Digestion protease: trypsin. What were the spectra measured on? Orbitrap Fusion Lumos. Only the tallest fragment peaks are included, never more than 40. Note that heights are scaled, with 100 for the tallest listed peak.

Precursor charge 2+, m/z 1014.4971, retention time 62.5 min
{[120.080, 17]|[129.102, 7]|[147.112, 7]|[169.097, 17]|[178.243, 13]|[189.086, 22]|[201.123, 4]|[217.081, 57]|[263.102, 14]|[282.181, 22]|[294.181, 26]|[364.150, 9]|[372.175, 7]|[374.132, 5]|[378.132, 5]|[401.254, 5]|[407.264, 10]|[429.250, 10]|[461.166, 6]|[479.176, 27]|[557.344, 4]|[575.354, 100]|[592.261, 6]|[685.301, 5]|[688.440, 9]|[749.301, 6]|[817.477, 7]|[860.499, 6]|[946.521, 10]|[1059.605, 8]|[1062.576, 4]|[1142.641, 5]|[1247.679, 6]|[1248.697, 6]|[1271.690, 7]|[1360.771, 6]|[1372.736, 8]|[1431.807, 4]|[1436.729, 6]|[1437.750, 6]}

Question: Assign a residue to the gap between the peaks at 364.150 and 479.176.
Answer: gap=115.026; residue=aspartate (D); residue mass=115.027

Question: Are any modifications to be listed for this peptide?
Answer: Yes. The peptide carries the following: oxidation on M8.

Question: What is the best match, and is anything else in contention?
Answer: SEFDITEM(+15.99)LEEIPALFK (99%)

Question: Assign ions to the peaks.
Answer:
  147.112 y1
  294.181 y2
  407.264 y3
  575.354 y5
  688.440 y6
  817.477 y7
  946.521 y8
  1059.605 y9
  1436.729 y12
  217.081 b2
  364.150 b3
  479.176 b4
  592.261 b5
  129.102 y1-H2O
  1142.641 y10-CH4SO
  1271.690 y11-CH4SO
  1372.736 y12-CH4SO
  461.166 b4-H2O
  189.086 a2
  169.097 int PA
  263.102 int FD
  282.181 int IPA
  372.175 int LEE
  378.132 int TEM(+15.99)
  429.250 int PALF
  120.080 immonium F

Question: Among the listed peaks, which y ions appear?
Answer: y1, y2, y3, y5, y6, y7, y8, y9 and y12.

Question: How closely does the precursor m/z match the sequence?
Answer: Calculation gives m/z 1014.4977, hence an error of -0.6 ppm.

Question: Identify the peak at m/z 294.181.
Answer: The peak at m/z 294.181 comes from y2, that is, the last 2 residues (FK), charge 1+.